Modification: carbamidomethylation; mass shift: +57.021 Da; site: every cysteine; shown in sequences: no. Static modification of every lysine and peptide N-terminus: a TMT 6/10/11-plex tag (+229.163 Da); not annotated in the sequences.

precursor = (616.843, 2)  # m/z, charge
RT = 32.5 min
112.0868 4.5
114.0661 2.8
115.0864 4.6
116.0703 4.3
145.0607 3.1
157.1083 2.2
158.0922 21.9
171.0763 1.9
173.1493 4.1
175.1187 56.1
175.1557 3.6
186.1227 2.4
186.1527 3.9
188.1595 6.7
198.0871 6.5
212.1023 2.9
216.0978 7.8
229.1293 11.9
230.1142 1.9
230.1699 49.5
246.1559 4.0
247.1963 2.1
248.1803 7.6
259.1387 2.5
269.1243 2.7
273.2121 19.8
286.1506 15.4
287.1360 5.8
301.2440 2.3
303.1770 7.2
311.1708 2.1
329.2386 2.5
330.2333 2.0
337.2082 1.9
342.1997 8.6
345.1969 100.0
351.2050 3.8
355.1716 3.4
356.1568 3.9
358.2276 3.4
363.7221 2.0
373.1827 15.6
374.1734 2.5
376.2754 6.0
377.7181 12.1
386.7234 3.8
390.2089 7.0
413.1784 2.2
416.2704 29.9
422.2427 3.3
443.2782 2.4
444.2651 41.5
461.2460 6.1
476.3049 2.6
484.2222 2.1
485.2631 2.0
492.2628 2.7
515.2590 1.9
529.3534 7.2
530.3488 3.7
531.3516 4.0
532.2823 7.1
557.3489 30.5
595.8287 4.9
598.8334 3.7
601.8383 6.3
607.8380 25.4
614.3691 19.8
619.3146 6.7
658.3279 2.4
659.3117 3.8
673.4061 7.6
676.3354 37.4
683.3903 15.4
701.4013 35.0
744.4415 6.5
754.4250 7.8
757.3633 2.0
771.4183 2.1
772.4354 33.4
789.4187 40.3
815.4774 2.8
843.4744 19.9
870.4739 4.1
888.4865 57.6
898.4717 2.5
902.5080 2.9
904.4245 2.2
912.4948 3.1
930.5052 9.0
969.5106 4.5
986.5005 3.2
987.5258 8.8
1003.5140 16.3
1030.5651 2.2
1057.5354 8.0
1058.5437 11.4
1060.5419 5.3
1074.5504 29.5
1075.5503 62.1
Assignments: 112.0868 -> immonium R-NH3; 145.0607 -> internal-GS; 157.1083 -> y(1)-H2O; 158.0922 -> y(1)-NH3; 175.1187 -> y(1); 198.0871 -> internal-GSA-H2O; 212.1023 -> internal-SAA-H2O; 216.0978 -> internal-GSA; 229.1293 -> y(2)-NH3; 230.1142 -> internal-SAA; 230.1699 -> cleaved tag; 246.1559 -> y(2); 286.1506 -> y(3)-NH3; 287.1360 -> internal-GSAA; 303.1770 -> y(3); 345.1969 -> b(1); 373.1827 -> y(4)-NH3; 390.2089 -> y(4); 416.2704 -> a(2); 444.2651 -> b(2); 461.2460 -> y(5); 515.2590 -> y(6)-NH3; 529.3534 -> a(3); 532.2823 -> y(6); 557.3489 -> b(3); 607.8380 -> precursor-H2O^2; 614.3691 -> b(4); 619.3146 -> y(7); 658.3279 -> y(8)-H2O; 659.3117 -> y(8)-NH3; 673.4061 -> a(5); 676.3354 -> y(8); 683.3903 -> b(5)-H2O; 701.4013 -> b(5); 744.4415 -> a(6); 754.4250 -> b(6)-H2O; 772.4354 -> b(6); 789.4187 -> y(9); 815.4774 -> a(7); 843.4744 -> b(7); 870.4739 -> y(10)-H2O; 888.4865 -> y(10); 902.5080 -> a(8); 912.4948 -> b(8)-H2O; 930.5052 -> b(8); 969.5106 -> b(9)-H2O; 987.5258 -> b(9)
ID: DVLGSAASGAR
Conf.: almost certain, 99%
Mods: only the fixed ones; Formula: C48[13C]4H90N15[15N]O18; Calculated monoisotopic mass: 1231.6724 Da; Matched intensity: 72%; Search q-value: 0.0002; Protein match: Calcium-dependent secretion activator 1 (Cadps, Q80TJ1); Position in protein: 22-32; Species: Mus musculus; Observed mass: 1231.671 Da

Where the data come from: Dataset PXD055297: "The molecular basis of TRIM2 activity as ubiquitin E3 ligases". Species in the dataset: Homo sapiens and Mus musculus. Recorded for this sample: method: TMT isobaric labelling, high pH reversed-phase fractionation, nanoLC-MS/MS DDA; fraction: fraction 10. Protease: trypsin. Acquired with HCD fragmentation.